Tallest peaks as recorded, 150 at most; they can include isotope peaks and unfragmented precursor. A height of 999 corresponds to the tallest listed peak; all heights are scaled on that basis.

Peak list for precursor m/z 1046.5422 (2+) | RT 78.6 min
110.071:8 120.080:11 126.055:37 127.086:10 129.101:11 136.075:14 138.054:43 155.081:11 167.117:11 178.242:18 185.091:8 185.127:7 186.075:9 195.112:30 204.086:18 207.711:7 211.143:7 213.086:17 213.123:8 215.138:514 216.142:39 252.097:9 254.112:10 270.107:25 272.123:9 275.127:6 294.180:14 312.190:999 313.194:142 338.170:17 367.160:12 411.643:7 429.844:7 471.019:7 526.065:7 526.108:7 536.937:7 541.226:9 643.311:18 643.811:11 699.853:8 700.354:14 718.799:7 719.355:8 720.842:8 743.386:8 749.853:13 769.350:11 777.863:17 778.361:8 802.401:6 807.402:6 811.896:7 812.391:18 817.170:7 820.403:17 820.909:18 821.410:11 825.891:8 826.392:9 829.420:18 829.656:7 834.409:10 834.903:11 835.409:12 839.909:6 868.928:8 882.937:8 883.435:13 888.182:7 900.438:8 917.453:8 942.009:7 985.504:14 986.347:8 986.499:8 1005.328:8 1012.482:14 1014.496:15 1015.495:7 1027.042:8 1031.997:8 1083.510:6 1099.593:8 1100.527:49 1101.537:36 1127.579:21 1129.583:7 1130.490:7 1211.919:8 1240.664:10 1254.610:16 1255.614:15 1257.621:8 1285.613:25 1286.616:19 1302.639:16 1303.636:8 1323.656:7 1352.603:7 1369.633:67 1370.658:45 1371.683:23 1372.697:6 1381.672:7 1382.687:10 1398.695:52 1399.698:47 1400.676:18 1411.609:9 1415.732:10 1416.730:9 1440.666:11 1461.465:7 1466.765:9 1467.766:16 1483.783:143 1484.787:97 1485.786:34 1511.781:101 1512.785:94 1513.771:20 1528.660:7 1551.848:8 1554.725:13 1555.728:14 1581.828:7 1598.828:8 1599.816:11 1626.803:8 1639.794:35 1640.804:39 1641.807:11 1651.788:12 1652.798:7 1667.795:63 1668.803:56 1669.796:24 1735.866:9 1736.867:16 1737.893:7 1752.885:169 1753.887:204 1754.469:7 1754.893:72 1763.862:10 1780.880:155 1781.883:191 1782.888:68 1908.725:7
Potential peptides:
1. GPDPSSPAFRIEDANLIPPV: secure
Modified residues: none
Mass error: +3.0 ppm
Explained intensity: 66%
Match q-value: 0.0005
Protein's organism: Homo sapiens
Precursor neutral mass: 2091.070 Da
Residues whose order the peaks leave open: G1-P2, P7-R10, I11-E12, P19-V20
Annotated peaks:
m/z 312.190: y3
m/z 215.138: y2
m/z 1753.887: a17 isotope
m/z 1781.883: b17 isotope
m/z 1752.885: a17
m/z 1780.880: b17
m/z 313.194: y3 isotope
m/z 1754.893: a17 2nd isotope
m/z 1782.888: b17 2nd isotope
m/z 1369.633: b13
m/z 1667.795: b16
m/z 1668.803: b16 isotope
m/z 1640.804: a16 isotope
m/z 216.142: y2 isotope
m/z 1639.794: a16
m/z 195.112: internal-PP
m/z 270.107: b3
m/z 1669.796: b16 2nd isotope
m/z 213.086: internal-PD
m/z 777.863: b15++
m/z 1254.610: b12
m/z 1255.614: b12 isotope
m/z 294.180: y3-H2O
m/z 1012.482: b10
m/z 1555.728: b15 isotope
m/z 1554.725: b15
m/z 835.409: b16++ 2nd isotope
m/z 367.160: b4
m/z 1440.666: b14
m/z 120.080: F immonium
m/z 167.117: internal-PP-CO
m/z 834.903: b16++ isotope
m/z 155.081: b2
m/z 1641.807: a16 2nd isotope
m/z 769.350: b15-NH3++
m/z 254.112: internal-PSS-H2O
m/z 834.409: b16++
m/z 1763.862: b17-NH3
m/z 127.086: a2
m/z 272.123: internal-PSS
m/z 252.097: b3-H2O
m/z 826.392: b16-NH3++ isotope
m/z 541.226: b6
m/z 185.091: internal-PS
m/z 1551.848: y14
m/z 825.891: b16-NH3++
m/z 778.361: b15++ isotope
m/z 720.842: b14++
m/z 211.143: internal-IP
m/z 1352.603: b13-NH3

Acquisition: Sample: Homo sapiens. Recorded for this sample: material: tumor tissue; clinical group: clear cell renal cell carcinoma; extract: HLA class II peptides (Tü39 and L243 immunoprecipitation). Protease treatment was omitted before the peptides were measured. These are HCD spectra acquired on LTQ Orbitrap.